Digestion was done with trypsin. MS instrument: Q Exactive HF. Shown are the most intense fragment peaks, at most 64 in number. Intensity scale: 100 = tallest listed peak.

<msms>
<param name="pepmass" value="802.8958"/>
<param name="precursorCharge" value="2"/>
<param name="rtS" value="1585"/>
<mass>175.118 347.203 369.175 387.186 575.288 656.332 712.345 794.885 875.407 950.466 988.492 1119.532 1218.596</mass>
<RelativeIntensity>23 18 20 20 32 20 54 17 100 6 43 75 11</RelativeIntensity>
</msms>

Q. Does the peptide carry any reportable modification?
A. No, none to report.

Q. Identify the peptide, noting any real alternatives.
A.
1. VGETVMIYHSQANR | firm, 99%

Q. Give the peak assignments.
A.
175.118 y1
575.288 y5
712.345 y6
875.407 y7
988.492 y8
1119.532 y9
1218.596 y10
387.186 b4
369.175 b4-H2O

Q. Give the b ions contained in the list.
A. b4.

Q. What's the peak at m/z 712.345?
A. Assignment for m/z 712.345: y6, i.e. the last 6 residues (HSQANR), charge 1+.

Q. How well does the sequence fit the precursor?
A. The mass error is -0.4 ppm, as the calculated m/z is 802.8961.

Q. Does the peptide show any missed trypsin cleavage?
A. There are none.